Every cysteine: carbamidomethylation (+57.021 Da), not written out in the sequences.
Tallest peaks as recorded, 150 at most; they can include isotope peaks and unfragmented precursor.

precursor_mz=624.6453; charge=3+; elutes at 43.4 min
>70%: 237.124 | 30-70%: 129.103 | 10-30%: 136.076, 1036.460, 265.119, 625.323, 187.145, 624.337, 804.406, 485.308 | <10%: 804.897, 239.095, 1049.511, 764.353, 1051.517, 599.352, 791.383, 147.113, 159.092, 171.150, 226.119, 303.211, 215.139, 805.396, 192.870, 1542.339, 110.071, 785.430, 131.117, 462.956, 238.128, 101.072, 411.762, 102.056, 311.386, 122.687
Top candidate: TYEEGLKHEAN[+0.9840]NPQLK, 85%
Modified residues: deamidation on N11; Matched intensity: 57%; Bond coverage: 5 of 15; Protein: Stress-induced-phosphoprotein 1 (STIP1, P31948); Residues: 94-109; Taxon: Homo sapiens; Neutral mass: 1870.914 Da
Assignments:
147.113 → y1
485.308 → y4
599.352 → y5
1051.517 → y9
804.406 → y14^2
265.119 → b2
129.103 → y1-18
237.124 → a2
226.119 → internal PQ
101.072 → Q immonium
102.056 → E immonium
110.071 → H immonium
136.076 → Y immonium
238.128 → a2 isotope

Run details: Source organism: Homo sapiens. Conditions of this sample: strain: MCF7; material: cell line. Cleaved with trypsin. Which fragmentation method? HCD.